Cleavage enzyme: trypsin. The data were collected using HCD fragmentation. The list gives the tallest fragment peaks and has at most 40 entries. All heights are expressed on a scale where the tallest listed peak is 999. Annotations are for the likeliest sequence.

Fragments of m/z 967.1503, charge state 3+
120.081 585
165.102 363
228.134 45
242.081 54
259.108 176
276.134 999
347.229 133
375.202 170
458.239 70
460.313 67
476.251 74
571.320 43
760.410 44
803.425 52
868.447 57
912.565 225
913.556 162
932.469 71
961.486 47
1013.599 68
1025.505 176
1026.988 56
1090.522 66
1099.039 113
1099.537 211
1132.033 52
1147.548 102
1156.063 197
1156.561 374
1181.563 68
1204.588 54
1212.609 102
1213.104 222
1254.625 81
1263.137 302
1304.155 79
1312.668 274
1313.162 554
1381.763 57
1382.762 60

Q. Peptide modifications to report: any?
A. No, none.

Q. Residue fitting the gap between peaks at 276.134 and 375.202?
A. The gap comes to 99.068. The residue that fits is valine (V), residue mass 99.068.

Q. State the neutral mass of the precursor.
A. Computed: 2898.429 Da. Method: (m/z − 1.00728) × 3.

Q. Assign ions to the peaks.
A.
m/z 120.081: imm. F
m/z 228.134: internal QV
m/z 259.108: b2-NH3+
m/z 276.134: b2+
m/z 347.229: y3+
m/z 375.202: b3+
m/z 458.239: b4-H2O+
m/z 460.313: y4+
m/z 476.251: b4+
m/z 571.320: b5-H2O+
m/z 803.425: y15++
m/z 912.565: y8+
m/z 932.469: y17++
m/z 961.486: prec-NH3+++
m/z 1013.599: y9+
m/z 1025.505: y18++
m/z 1090.522: y19-NH3++
m/z 1099.039: y19++
m/z 1099.537: y19++ 13C
m/z 1147.548: b9-H2O+
m/z 1156.063: y20++
m/z 1156.561: y20++ 13C
m/z 1212.609: y21++
m/z 1213.104: y21++ 13C
m/z 1254.625: y22-NH3++
m/z 1263.137: y22++
m/z 1304.155: y23-NH3++
m/z 1312.668: y23++
m/z 1313.162: y23++ 13C
m/z 1381.763: y13+
m/z 1382.762: y13+ 13C

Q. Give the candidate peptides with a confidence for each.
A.
1) FQVTLNFWEESHGSSHTPQNLITVK [99%]

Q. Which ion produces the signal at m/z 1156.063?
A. Ion: y20++. m/z: 1156.063. Corresponds to the last 20 residues (NFWEESHGSSHTPQNLITVK), charge 2+.